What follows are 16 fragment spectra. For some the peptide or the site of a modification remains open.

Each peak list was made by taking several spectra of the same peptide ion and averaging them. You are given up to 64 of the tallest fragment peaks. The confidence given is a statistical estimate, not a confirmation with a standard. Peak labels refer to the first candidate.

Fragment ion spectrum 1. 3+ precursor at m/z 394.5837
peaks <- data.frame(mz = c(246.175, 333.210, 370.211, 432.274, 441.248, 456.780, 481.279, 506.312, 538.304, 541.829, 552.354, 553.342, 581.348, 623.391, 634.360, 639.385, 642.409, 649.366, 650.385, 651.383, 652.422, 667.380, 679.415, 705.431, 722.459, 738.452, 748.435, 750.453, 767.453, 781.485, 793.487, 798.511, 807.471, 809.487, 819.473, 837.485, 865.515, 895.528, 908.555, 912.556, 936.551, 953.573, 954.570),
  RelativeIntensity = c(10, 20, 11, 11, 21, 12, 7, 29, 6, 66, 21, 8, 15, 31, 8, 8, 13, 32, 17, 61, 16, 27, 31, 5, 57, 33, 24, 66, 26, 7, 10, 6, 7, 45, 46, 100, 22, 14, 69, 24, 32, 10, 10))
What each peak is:
246.175,y2
333.210,y3
432.274,y4
642.409,y6
798.511,y7
912.556,y8
456.780,y8^2+
506.312,y9^2+
541.829,y10^2+
750.453,b7
936.551,b9
781.485,y7-NH3
895.528,y8-NH3
722.459,a7
908.555,a9
370.211,internal VNR
441.248,internal AVNR
481.279,internal NRPL
Ranked matches:
  VAVNRPLVSVK, very high
Elemental formula: C53H96N16O14

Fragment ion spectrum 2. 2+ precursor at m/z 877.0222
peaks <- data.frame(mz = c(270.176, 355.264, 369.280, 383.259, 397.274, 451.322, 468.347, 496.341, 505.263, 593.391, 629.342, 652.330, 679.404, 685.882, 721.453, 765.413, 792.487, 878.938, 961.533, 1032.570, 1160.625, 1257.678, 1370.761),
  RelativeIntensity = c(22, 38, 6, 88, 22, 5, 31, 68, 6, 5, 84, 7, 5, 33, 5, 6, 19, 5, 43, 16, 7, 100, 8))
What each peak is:
505.263,y5
652.330,y6
765.413,y7
961.533,y9
1032.570,y10
1160.625,y11
1257.678,y12
629.342,y12^2+
1370.761,y13
685.882,y13^2+
270.176,b3
383.259,b4
496.341,b5
593.391,b6
721.453,b7
792.487,b8
355.264,a4
468.347,a5
397.274,internal LGII
Ranked matches:
  VLGIIPQAPVLFSGSVR, very high
Elemental formula: C82H137N21O21

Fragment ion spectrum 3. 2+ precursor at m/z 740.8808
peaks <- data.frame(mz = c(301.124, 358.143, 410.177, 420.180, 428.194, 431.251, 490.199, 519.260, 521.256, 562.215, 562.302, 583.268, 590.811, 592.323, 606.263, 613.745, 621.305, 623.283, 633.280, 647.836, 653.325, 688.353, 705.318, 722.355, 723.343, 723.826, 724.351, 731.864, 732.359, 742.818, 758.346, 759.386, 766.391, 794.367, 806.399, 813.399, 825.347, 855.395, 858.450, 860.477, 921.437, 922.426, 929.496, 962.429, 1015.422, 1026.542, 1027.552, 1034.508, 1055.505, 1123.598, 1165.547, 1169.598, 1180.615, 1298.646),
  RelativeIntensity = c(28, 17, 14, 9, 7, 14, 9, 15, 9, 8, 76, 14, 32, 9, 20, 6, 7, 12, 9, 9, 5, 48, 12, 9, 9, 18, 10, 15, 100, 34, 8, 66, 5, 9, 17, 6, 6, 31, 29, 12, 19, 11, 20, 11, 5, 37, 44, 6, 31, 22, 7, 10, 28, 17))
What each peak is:
431.251,y4
688.353,y7
759.386,y8
858.450,y9
929.496,y10
1026.542,y11
1123.598,y12
562.302,y12^2+
1180.615,y13
590.811,y13^2+
647.836,y14^2+
301.124,b2
358.143,b3
623.283,b6
722.355,b7
921.437,b10
606.263,b6-NH3
705.318,b7-NH3
731.864,precursor-H2O^2+
732.359,precursor-NH3^2+
922.426,b10 isotope
1027.552,y11 isotope
Ranked matches:
  WNGPPAVAGAEGNLK, very high
Elemental formula: C66H101N19O20

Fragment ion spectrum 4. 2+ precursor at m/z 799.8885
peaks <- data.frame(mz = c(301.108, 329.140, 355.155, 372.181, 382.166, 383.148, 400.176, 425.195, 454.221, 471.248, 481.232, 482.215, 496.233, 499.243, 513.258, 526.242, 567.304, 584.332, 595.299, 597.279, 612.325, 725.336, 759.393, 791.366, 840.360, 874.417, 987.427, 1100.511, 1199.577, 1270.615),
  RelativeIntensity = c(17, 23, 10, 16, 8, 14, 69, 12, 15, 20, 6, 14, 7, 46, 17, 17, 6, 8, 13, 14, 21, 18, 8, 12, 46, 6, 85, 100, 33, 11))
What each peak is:
425.195,y3
526.242,y4
597.279,y5
725.336,y6
840.360,y7
987.427,y8
1100.511,y9
1199.577,y10
1270.615,y11
329.140,b3
400.176,b4
499.243,b5
612.325,b6
759.393,b7
874.417,b8
382.166,b4-H2O
383.148,b4-NH3
481.232,b5-H2O
482.215,b5-NH3
595.299,b6-NH3
372.181,a4
471.248,a5
584.332,a6
791.366,precursor-NH3^2+
301.108,internal N(deam)NA
Ranked matches:
  VN(deam)NAVLFDQATYDK, moderate
  VNN(deam)AVLFDQATYDK, very low

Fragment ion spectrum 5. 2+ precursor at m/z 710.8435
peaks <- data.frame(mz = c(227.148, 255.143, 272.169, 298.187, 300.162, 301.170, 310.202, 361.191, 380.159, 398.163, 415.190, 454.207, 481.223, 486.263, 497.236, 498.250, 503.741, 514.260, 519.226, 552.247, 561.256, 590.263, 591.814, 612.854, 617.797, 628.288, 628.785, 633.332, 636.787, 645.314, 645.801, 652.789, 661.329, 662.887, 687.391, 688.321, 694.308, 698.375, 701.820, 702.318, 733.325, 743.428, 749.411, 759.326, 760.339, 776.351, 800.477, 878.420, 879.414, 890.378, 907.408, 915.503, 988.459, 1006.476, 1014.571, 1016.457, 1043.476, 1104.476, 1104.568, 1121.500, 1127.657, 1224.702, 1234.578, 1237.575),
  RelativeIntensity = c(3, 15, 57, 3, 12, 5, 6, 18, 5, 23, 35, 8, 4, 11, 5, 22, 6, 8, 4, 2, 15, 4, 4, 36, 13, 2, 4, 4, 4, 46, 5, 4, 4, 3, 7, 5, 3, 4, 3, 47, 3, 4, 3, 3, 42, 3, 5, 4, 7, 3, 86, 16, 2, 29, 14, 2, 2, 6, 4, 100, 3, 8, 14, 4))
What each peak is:
361.191,y2
498.250,y3
645.314,y4
760.339,y5
907.408,y6
454.207,y6^2+
1006.476,y7
503.741,y7^2+
1121.500,y8
561.256,y8^2+
1234.578,y9
617.797,y9^2+
300.162,b2
415.190,b3
514.260,b4
661.329,b5
776.351,b6
481.223,y3-NH3
628.288,y4-NH3
890.378,y6-NH3
988.459,y7-H2O
1104.476,y8-NH3
552.247,y8-H2O^2+
272.169,a2
486.263,a4
633.332,a5
701.820,precursor-H2O^2+
702.318,precursor-NH3^2+
301.170,b2 isotope
Ranked matches:
  WIDVFDFHWR, very high
Elemental formula: C71H89N17O15; Taxon: Zea mays

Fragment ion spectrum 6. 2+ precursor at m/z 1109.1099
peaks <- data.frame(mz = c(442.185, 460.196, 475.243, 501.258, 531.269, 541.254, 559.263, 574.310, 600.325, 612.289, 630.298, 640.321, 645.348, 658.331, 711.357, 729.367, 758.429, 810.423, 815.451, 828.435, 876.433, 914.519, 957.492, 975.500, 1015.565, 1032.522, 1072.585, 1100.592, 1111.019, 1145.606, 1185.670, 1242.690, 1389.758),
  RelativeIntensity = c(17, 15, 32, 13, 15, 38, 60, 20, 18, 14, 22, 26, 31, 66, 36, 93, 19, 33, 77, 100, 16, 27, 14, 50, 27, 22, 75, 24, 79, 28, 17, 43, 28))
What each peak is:
475.243,y5
574.310,y6
645.348,y7
758.429,y8
815.451,y9
914.519,y10
1015.565,y11
1072.585,y12
1185.670,y13
1242.690,y14
1389.758,y15
460.196,b5
559.263,b6
658.331,b7
729.367,b8
828.435,b9
975.500,b10
1032.522,b11
1145.606,b12
442.185,b5-H2O
541.254,b6-H2O
640.321,b7-H2O
711.357,b8-H2O
810.423,b9-H2O
957.492,b10-H2O
531.269,a6
Ranked matches:
  VESGSVVAVFGLGTVGLAVAEGAK, very high
Elemental formula: C99H165N25O32; Taxon: Zea mays

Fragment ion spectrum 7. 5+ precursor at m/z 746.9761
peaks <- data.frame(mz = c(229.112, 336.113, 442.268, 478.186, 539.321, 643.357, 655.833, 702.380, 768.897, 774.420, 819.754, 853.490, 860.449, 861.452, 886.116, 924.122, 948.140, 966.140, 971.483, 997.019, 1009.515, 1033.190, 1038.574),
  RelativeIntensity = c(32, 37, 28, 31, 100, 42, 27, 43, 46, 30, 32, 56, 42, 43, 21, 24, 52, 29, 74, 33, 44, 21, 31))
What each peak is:
643.357,y5
853.490,y7
1038.574,y9
768.897,y13^2+
924.122,y25^3+
971.483,y27^3+
229.112,b2
336.113,internal YGD
Ranked matches:
  VEYGDAAIAADQAGAHVISHAFPHTYGQPLAHFLR, low

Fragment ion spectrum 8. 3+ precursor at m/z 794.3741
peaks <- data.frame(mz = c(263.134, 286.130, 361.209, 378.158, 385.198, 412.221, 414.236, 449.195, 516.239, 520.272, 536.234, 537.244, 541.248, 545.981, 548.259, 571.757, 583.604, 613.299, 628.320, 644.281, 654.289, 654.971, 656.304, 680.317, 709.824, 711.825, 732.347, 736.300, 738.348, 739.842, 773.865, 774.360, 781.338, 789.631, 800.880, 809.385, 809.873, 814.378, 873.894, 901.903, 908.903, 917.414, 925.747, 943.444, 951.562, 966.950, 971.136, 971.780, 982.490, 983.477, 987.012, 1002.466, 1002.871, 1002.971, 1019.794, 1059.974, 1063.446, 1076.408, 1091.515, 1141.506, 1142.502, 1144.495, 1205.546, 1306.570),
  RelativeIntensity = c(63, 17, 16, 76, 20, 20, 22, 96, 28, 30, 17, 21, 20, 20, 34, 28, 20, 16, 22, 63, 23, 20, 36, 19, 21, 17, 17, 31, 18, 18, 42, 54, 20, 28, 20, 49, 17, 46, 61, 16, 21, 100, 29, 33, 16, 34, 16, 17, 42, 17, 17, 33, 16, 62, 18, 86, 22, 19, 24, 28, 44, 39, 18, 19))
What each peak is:
412.221,y4
656.304,y6
982.490,y9
1142.502,y10
571.757,y10^2+
709.824,y12^2+
738.348,y13^2+
773.865,y14^2+
809.385,y15^2+
873.894,y16^2+
917.414,y17^2+
966.950,y18^2+
1002.466,y19^2+
1059.974,y20^2+
1141.506,y21^2+
263.134,b2
378.158,b3
449.195,b4
548.259,b5
644.281,y11-H2O^2+
800.880,y15-NH3^2+
908.903,y17-NH3^2+
520.272,a5
286.130,internal DAV
774.360,y14^2+ isotope
983.477,y9 isotope
1002.971,y19^2+ isotope
Ranked matches:
  VYDAVSEAAGIYC(cam)NLVN(deam)EHGAK, high
Elemental formula: C103H157N27O36S

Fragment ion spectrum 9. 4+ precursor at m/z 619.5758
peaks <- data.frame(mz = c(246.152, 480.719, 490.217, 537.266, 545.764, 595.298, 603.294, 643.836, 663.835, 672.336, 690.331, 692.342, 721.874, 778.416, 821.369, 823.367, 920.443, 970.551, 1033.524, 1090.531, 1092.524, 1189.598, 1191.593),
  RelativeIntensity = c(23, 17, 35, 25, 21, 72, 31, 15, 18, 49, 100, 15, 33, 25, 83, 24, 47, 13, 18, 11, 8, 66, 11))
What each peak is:
246.152,y2
490.217,y4
603.294,y5
690.331,y6
821.369,y7
920.443,y8
1033.524,y9
1090.531,b10
545.764,b10^2+
1189.598,b11
595.298,b11^2+
643.836,b12^2+
672.336,b13^2+
721.874,b14^2+
778.416,b15^2+
480.719,b9-NH3^2+
537.266,b10-NH3^2+
663.835,b13-NH3^2+
Ranked matches:
  VHFHNTGPSLVPGVIVMSIEDAR, very high
Elemental formula: C110H175N31O32S

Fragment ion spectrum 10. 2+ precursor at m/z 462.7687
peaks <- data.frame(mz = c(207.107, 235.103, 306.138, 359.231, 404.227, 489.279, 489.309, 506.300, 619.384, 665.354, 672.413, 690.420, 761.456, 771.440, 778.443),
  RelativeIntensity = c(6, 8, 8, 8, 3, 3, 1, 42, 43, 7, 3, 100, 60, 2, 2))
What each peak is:
359.231,y3
506.300,y4
619.384,y5
690.420,y6
761.456,y7
235.103,b2
306.138,b3
489.279,y4-NH3
207.107,a2
Ranked matches:
  YAALFALR, very high
Elemental formula: C45H69N11O10

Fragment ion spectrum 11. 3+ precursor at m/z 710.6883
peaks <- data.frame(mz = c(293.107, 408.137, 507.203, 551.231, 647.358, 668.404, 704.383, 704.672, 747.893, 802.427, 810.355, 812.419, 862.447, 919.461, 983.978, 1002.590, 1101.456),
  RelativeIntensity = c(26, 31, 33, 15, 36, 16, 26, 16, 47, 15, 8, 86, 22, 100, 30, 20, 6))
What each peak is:
1002.590,y10
647.358,y13^2+
704.383,y14^2+
747.893,y15^2+
812.419,y16^2+
919.461,y18^2+
983.978,y19^2+
293.107,b2
408.137,b3
507.203,b4
704.672,precursor-H2O^3+
Ranked matches:
  YEDVESNPGHPFAAGLVLSK, high
Elemental formula: C96H144N24O31

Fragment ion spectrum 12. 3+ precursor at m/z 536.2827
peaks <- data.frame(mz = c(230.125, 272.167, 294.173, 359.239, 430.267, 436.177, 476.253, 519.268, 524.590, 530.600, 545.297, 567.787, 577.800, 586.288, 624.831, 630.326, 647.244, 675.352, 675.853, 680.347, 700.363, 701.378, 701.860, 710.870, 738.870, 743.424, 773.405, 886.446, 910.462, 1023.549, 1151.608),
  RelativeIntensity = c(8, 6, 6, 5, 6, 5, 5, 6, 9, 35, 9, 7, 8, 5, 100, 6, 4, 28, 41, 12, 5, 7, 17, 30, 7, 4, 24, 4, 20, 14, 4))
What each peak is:
359.239,y3
430.267,y4
545.297,y5
773.405,y7
910.462,y8
1023.549,y9
1151.608,y10
624.831,y11^2+
675.352,y12^2+
710.870,y13^2+
567.787,y10-NH3^2+
701.860,y13-H2O^2+
230.125,a2
530.600,precursor-NH3^3+
476.253,internal PQLH
675.853,y12^2+ isotope
Ranked matches:
  WATPQLHDIDALAR, very high
Elemental formula: C72H111N21O21

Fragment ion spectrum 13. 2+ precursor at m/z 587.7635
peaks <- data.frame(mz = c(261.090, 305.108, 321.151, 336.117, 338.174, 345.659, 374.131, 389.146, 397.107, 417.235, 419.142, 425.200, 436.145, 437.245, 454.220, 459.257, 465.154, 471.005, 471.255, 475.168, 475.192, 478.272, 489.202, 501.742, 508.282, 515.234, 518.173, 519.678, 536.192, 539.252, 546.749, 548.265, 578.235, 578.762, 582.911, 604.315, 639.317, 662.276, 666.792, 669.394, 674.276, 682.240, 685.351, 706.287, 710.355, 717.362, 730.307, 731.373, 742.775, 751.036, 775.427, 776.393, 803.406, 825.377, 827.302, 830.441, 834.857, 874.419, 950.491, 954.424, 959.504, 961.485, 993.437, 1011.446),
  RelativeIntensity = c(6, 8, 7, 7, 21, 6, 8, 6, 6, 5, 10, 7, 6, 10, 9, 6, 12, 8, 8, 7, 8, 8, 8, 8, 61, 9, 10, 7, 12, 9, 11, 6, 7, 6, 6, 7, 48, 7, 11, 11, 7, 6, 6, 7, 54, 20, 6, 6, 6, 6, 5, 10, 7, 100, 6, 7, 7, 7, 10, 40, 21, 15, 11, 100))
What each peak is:
338.174,y2
437.245,y3
508.282,y4
639.317,y5
710.355,y6
825.377,y7
954.424,y8
1011.446,y9
465.154,b4
536.192,b5
321.151,y2-NH3
993.437,y9-H2O
518.173,b5-H2O
389.146,internal DAMA
Ranked matches:
  YGEDAMAVYR, very high
Elemental formula: C51H75N13O17S; Taxon: Zea mays

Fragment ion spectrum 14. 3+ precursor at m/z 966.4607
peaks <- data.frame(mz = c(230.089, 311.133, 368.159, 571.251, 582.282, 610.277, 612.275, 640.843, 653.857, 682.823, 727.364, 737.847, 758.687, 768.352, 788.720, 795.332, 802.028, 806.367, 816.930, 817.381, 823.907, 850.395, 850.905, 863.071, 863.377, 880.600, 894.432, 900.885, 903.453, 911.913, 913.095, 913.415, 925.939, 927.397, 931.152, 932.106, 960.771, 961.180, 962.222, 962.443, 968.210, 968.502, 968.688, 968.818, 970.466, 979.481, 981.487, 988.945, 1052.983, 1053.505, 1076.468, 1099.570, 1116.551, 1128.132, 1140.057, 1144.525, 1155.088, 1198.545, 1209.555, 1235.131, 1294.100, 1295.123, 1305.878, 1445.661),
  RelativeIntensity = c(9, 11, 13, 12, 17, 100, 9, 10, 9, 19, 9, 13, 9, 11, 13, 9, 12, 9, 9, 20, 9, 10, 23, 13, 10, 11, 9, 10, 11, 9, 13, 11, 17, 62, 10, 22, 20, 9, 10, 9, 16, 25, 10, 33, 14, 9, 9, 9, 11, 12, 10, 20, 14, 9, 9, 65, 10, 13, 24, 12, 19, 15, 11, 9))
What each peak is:
571.251,y5
927.397,y8
1198.545,y11
1144.525,y20^2+
1294.100,y23^2+
863.071,y23^3+
311.133,b2
368.159,b3
610.277,b5
582.282,a5
960.771,precursor-NH3^3+
Ranked matches:
  YFGLEPNQVTFFQQGTIPC(cam)VSHDGR, high
Elemental formula: C130H189N35O39S

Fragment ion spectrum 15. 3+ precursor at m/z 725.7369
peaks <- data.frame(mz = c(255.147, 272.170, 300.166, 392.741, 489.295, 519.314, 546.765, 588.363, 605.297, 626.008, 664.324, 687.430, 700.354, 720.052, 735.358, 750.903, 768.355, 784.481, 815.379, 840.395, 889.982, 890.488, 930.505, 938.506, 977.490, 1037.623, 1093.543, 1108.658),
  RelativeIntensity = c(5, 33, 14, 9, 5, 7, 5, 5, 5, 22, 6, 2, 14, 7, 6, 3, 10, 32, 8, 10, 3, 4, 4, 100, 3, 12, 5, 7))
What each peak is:
489.295,y5
588.363,y6
687.430,y7
784.481,y8
392.741,y8^2+
1037.623,y11
519.314,y11^2+
1108.658,y12
889.982,y17^2+
938.506,y18^2+
626.008,y18^3+
300.166,b2
272.170,a2
720.052,precursor-NH3^3+
605.297,internal PELQH
768.355,internal PELQHY
890.488,y17^2+ isotope
Ranked matches:
  WIPELQHYAPGVPVVLAGTK, high
Elemental formula: C104H159N25O26

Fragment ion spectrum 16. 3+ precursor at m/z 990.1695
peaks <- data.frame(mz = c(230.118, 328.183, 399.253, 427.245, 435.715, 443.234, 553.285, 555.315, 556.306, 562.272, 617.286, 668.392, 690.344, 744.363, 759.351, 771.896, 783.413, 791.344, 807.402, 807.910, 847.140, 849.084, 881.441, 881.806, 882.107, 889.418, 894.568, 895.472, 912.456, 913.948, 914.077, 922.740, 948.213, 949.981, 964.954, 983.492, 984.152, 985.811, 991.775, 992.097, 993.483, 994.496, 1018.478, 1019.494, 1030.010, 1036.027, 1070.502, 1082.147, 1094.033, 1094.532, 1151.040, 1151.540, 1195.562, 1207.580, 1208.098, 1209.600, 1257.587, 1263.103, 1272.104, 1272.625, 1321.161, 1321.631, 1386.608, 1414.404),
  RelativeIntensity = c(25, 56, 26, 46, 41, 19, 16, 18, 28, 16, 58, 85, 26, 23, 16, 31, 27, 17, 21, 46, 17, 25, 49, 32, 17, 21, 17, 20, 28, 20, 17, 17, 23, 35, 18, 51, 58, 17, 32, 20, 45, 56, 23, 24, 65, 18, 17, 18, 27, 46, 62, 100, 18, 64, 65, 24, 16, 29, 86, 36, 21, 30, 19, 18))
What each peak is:
435.715,y7^2+
617.286,y10^2+
771.896,y13^2+
807.402,y14^2+
949.981,y17^2+
993.483,y18^2+
1151.040,y21^2+
1207.580,y22^2+
1321.161,y24^2+
328.183,b3
427.245,b4
555.315,b5
668.392,b6
783.413,b7
912.456,b8
983.492,b9
1070.502,b10
1263.103,y23-NH3^2+
399.253,a4
984.152,precursor-H2O^3+
1151.540,y21^2+ isotope
1208.098,y22^2+ isotope
Ranked matches:
  VEVVQLDEASGDIAPVLTFDHQYPPTK, high
Elemental formula: C134H206N32O44

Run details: Sampled organism(s): Zea mays. Precursors were fragmented using CID.